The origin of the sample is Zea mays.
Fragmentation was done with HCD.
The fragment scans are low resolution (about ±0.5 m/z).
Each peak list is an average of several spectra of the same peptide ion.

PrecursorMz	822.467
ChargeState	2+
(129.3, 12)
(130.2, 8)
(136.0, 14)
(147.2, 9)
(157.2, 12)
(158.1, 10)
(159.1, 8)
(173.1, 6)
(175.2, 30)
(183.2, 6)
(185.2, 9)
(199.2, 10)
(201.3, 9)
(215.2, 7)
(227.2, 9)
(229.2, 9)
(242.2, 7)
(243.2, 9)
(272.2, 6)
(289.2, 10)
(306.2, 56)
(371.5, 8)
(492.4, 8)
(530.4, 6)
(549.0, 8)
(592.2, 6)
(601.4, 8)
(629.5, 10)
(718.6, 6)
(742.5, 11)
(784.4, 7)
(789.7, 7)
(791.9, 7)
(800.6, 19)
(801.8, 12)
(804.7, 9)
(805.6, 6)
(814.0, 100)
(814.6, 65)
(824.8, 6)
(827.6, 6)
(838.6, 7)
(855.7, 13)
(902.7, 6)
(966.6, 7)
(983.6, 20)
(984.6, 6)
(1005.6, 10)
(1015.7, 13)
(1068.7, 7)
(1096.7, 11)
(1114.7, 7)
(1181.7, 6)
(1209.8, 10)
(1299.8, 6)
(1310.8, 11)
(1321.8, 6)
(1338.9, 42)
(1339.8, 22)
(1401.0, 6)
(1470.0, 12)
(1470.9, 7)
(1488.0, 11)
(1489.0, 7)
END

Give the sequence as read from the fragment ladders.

The precursor is at m/z 822.467, its charge is 2+, and its neutral mass is 1642.919 Da.

y series, C-terminal end first, starting from the mass of water plus a proton (19.018):
y1 175.2: +156.2 = R
y2 306.2: +131.0 = M
y(n) 789.7: +483.5 = an open gap
y(n) 902.7: +113.0 = L/I
y(n) 1015.7: +113.0 = L/I
y(n) 1114.7: +99.0 = V
y(n) 1299.8: +185.1 = possibly A + N, or G + K/Q (order not shown)
y(n) 1401.0: +101.2 = T
y(n) 1488.0: +87.0 = S
Subtract the last y ion from the whole peptide (MH+): 155.9 = R

Beginning at a proton (1.007), read the b ions from the N-terminus:
b(n) 629.5: +628.5 = an open gap
b(n) 742.5: +113.0 = L/I
b(n) 855.7: +113.2 = L/I
b(n) 983.6: +127.9 = K/Q
b(n) 1096.7: +113.1 = L/I
b(n) 1209.8: +113.1 = L/I
b(n) 1338.9: +129.1 = E
b(n) 1470.0: +131.1 = M
Gap from the last b ion to MH+ - H2O: 155.9 = R

The steps fix RST[185.1]VLL(K/Q)LLEMR, where a mass stands for residues that they leave open. Leu and Ile weigh the same, so both are written L.

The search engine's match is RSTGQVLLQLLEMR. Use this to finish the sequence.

185.1 = GQ (calculated 185.080)
Calculated mass 1642.919 Da; observed 1642.919 Da.

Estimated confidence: 0.99
What each peak is: 129.3 (a1) | 157.2 (y1-H2O) | 175.2 (y1) | 227.2 (b2-NH3) | 289.2 (y2-NH3) | 306.2 (y2) | 492.4 (b9++) | 601.4 (a6) | 629.5 (b6) | 742.5 (b7) | 789.7 (y6) | 827.6 (a8) | 838.6 (b8-NH3) | 855.7 (b8) | 902.7 (y7) | 966.6 (b9-NH3) | 983.6 (b9) | 984.6 (b9 13C) | 1015.7 (y8) | 1068.7 (a10) | 1096.7 (b10) | 1114.7 (y9) | 1181.7 (a11) | 1209.8 (b11) | 1299.8 (y11) | 1310.8 (a12) | 1321.8 (b12-NH3) | 1338.9 (b12) | 1339.8 (b12 13C) | 1401.0 (y12) | 1470.0 (b13) | 1488.0 (y13) | 1489.0 (y13 13C)